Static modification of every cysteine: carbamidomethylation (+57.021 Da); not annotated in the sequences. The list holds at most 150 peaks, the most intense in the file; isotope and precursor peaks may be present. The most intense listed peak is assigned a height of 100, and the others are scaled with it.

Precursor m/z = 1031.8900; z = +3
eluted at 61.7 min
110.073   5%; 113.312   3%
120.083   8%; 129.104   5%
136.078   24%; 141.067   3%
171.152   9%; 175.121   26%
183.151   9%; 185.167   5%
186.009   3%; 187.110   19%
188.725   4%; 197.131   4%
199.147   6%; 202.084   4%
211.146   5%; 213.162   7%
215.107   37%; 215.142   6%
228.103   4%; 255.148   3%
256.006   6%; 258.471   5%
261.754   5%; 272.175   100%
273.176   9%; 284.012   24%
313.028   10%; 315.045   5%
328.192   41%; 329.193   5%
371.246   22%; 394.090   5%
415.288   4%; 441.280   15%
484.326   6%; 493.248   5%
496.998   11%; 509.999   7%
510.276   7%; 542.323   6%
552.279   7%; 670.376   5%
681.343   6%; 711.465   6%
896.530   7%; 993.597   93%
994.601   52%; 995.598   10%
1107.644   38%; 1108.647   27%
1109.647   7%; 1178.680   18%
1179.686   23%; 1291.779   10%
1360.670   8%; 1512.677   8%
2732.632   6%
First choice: VILTSGCSQ[+0.9840]AIDLCLAVLANPGQNILVPR (prob. 0.70); or VILTSGCSQAIDLCLAVLANPGQNILVPR selected as M+1 (prob. 0.20)
Observed mass: 3092.648 Da
Assigned peaks for the first candidate: 175.121 = y1; 272.175 = y2; 371.246 = y3; 484.326 = y4; 711.465 = y6; 896.530 = y8; 993.597 = y9; 1107.644 = y10; 1178.680 = y11; 1291.779 = y12; 213.162 = b2; 255.148 = y2-NH3; 185.167 = a2; 197.131 = int. VP; 215.142 = int. LT; 510.276 = int. PGQNI; 273.176 = y2 isotope; 994.601 = y9 isotope; 995.598 = y9 2nd isotope; 1108.647 = y10 isotope; 1109.647 = y10 2nd isotope; 1179.686 = y11 isotope

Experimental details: Sample species: Homo sapiens. The fragments were produced by HCD.